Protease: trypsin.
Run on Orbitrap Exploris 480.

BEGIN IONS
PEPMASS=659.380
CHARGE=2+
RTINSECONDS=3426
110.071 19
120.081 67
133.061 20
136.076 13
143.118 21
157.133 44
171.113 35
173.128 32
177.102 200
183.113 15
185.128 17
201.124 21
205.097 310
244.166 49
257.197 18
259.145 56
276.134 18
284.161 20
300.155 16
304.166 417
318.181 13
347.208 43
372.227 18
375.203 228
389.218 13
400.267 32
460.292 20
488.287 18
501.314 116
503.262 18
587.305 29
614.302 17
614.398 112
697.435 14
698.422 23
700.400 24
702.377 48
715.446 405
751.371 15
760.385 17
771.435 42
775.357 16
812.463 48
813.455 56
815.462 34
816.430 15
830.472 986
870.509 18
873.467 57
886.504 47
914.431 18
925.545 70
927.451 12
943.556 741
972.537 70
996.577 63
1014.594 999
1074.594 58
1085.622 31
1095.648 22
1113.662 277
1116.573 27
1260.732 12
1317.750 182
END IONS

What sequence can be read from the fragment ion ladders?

Taking the precursor at m/z 659.380 with its charge of 2+, we get a neutral mass of 1316.745 Da.

In the y series, reading runs from the C-terminus and begins at water plus a proton (19.018):
y2 244.166: +225.148 = a gap consistent with K + P
y3 400.267: +156.101 = R
y4 501.314: +101.047 = T
y5 614.398: +113.084 = L/I
y6 715.446: +101.048 = T
y7 830.472: +115.026 = D
y8 943.556: +113.084 = L/I
y9 1014.594: +71.038 = A
y10 1113.662: +99.068 = V
y11 1260.732: +147.070 = F
Interval from the last y ion to the full peptide (MH+): 57.02 = G

Beginning at a proton (1.007), read the b ions from the N-terminus:
b2 205.097: +204.090 = a gap consistent with F + G
b3 304.166: +99.069 = V
b4 375.203: +71.037 = A
b5 488.287: +113.084 = L/I
b? 1074.594: +586.307 = a gap, left open
Mass difference, last b ion to MH+ minus H2O: 225.15 = a gap consistent with K + P

Sequence with mass gaps: GFVALDTLTR(225.148 Da). I and L are not distinguished.

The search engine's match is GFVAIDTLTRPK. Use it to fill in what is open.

- PK: calculated 225.148, observed 225.148
The peptide's calculated mass is 1316.745 Da.

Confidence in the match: 99%
Fragment annotation: 120.081 (Imm-F), 143.118 (int. VA-CO), 157.133 (int. AI-CO), 171.113 (int. VA), 177.102 (a2+), 185.128 (int. AI), 205.097 (b2+), 244.166 (y2+), 300.155 (int. AID), 304.166 (b3+), 318.181 (int. FVA), 347.208 (a4+), 375.203 (b4+), 400.267 (y3+), 460.292 (a5+), 488.287 (b5+), 501.314 (y4+), 614.398 (y5+), 697.435 (y6-H2O+), 698.422 (y6-NH3+), 715.446 (y6+), 812.463 (y7-H2O+), 830.472 (y7+), 925.545 (y8-H2O+), 943.556 (y8+), 996.577 (y9-H2O+), 1014.594 (y9+), 1074.594 (b10+), 1095.648 (y10-H2O+), 1113.662 (y10+), 1260.732 (y11+), 1317.750 (precursor+)